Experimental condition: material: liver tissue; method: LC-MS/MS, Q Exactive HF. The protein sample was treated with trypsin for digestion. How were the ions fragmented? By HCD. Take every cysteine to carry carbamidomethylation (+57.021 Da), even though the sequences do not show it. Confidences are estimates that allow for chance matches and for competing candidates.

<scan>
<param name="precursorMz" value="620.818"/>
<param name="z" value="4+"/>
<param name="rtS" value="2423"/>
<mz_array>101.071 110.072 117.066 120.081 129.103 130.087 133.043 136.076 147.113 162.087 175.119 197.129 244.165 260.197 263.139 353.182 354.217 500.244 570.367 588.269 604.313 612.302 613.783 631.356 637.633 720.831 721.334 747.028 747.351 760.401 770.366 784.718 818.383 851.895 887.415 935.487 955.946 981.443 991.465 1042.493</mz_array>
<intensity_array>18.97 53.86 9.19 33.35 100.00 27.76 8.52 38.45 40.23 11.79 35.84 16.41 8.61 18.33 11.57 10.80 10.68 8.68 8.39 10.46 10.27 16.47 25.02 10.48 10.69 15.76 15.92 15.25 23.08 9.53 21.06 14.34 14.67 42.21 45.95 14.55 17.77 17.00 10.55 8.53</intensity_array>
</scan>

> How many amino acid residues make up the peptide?
The peptide has 21 residues.

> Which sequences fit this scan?
  KLGVTAHAYVVDCSNREEIYR	90%

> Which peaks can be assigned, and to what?
175.119 y1; 613.783 y9^2; 720.831 y11^2; 770.366 y12^2; 851.895 y13^2; 887.415 y14^2; 955.946 y15^2; 637.633 y15^3; 991.465 y16^2; 747.028 y19^3; 784.718 y20^3; 570.367 b6; 354.217 b7^2; 263.139 internal YV; 110.072 Imm-H; 133.043 Imm-C(cam); 136.076 Imm-Y; 721.334 y11^2 isotope